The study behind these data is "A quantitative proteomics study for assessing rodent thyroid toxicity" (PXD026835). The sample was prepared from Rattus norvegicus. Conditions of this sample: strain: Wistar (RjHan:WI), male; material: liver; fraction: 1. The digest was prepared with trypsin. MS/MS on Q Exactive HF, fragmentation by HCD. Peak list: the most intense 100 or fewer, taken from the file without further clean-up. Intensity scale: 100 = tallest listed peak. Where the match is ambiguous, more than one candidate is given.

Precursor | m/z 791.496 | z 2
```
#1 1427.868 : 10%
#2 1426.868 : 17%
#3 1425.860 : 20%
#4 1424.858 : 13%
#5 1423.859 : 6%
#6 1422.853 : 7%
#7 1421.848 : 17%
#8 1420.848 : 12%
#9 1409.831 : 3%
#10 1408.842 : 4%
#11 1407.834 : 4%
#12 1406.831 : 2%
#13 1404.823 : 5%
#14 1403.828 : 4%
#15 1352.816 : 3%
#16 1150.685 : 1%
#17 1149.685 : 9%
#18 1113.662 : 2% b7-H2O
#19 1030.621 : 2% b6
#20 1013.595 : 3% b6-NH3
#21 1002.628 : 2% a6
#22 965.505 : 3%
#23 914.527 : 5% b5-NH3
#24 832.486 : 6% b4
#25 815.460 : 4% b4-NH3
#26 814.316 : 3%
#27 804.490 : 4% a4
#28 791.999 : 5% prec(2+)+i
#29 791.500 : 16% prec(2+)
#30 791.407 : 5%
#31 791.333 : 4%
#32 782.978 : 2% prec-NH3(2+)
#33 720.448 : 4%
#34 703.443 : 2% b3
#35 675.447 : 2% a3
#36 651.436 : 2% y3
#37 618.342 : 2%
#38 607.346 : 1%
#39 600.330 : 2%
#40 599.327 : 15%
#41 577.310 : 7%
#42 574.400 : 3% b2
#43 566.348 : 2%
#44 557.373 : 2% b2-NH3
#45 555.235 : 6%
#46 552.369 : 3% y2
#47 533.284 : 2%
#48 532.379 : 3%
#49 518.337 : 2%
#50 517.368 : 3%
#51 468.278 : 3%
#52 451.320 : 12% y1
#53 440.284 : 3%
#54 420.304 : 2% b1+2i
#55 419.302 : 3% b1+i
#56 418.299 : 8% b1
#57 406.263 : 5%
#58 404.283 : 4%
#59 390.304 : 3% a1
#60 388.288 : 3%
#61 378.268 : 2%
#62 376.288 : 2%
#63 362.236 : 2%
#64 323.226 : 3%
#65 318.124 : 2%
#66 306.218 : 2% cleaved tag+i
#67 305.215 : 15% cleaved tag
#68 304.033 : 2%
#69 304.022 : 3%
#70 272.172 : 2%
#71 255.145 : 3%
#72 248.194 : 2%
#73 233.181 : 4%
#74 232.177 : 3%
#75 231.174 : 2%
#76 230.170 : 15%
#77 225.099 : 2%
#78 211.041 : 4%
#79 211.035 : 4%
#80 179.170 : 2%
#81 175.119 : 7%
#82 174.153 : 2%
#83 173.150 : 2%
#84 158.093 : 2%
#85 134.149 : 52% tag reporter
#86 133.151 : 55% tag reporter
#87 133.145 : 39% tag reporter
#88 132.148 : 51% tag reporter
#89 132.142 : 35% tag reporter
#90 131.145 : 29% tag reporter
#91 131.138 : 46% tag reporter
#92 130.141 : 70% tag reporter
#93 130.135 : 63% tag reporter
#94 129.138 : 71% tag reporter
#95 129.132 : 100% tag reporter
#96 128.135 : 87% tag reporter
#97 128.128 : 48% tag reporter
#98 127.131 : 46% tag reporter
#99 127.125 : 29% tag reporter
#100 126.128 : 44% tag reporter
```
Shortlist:
- (tmtpro)-LREEVVTK(tmtpro), probability 0.99
Mods: a TMTpro tag on the N-terminus and a TMTpro tag on K8 | Calculated mass: 1580.9747 Da | Bonds covered: 7 of 7 | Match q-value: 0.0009 | Protein match: IQ motif containing GTPase activating protein 2 (Iqgap2, A0A8I6AM38) | Protein positions: 807-814 | Protein's organism: Rattus norvegicus | Order not fixed by the main ion series: none